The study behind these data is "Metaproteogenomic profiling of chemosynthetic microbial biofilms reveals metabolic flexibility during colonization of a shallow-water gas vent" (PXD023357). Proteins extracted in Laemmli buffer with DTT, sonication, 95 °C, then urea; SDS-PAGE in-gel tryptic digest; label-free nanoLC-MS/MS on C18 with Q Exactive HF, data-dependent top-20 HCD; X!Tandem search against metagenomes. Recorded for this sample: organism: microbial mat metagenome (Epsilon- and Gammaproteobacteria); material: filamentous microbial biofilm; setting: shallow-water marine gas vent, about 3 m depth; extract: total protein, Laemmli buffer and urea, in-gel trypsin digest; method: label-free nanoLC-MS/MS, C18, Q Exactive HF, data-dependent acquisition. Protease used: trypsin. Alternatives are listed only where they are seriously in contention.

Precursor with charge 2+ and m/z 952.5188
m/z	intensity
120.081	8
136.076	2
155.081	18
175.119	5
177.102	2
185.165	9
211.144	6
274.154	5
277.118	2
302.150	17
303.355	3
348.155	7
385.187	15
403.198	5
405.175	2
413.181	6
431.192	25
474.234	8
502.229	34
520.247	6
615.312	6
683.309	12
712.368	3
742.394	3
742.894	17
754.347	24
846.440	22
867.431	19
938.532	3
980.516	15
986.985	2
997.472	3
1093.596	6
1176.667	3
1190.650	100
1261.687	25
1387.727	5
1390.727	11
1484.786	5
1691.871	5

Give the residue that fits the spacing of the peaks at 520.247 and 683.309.
The distance between the peaks is 163.062, which fits the residue mass of tyrosine (Y), 163.063.

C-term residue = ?
That is arginine (R).

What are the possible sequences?
LVPGFEAPILLAYSGSNR
Probability: 99%

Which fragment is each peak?
120.081 -> imm. F; 136.076 -> imm. Y; 155.081 -> PG internal; 175.119 -> y1; 185.165 -> a2; 211.144 -> PI internal; 277.118 -> FE internal; 302.150 -> PGF internal; 348.155 -> FEA internal; 405.175 -> GFEA internal; 431.192 -> PGFE internal; 502.229 -> PGFEA internal; 520.247 -> y5; 683.309 -> y6; 754.347 -> y7; 846.440 -> y16²⁺; 867.431 -> y8; 980.516 -> y9; 1093.596 -> y10; 1190.650 -> y11; 1261.687 -> y12; 1390.727 -> y13; 1691.871 -> y16

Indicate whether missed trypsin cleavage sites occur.
No missed sites.